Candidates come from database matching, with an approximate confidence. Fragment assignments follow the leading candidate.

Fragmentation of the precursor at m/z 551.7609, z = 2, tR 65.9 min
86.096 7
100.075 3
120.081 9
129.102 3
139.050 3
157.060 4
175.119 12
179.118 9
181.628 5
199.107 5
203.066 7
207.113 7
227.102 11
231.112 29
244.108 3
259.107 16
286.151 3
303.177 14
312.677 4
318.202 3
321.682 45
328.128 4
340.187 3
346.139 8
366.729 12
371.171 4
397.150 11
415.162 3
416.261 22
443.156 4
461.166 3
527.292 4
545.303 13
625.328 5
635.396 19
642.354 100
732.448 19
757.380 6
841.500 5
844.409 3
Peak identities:
175.119 y1
303.177 y2
416.261 y3
545.303 y4
642.354 y5
321.682 y5++
757.380 y6
844.409 y7
259.107 b2
346.139 b3
461.166 b4
286.151 y2-NH3
527.292 y4-H2O
625.328 y5-NH3
312.677 y5-H2O++
328.128 b3-H2O
443.156 b4-H2O
231.112 a2
199.107 internal-PE-CO
203.066 internal-SD
227.102 internal-PE
340.187 internal-PEL
86.096 imm(L/I)
120.081 imm(F)
Call: [-17.0265]-QFSDPELQR, probability 99%
Cleavages seen: 7 of 8 | Order not shown by the fragments: Q1-F2

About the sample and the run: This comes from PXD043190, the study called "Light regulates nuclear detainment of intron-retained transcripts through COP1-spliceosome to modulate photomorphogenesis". This sample is of Arabidopsis thaliana origin. Sample conditions: genotype: DCS2 overexpression (YFP tag); treatment: immunoprecipitation bait DCS2 (YFP tag). Cleavage enzyme: trypsin. Instrument used: Orbitrap Fusion. Fragmentation used: HCD.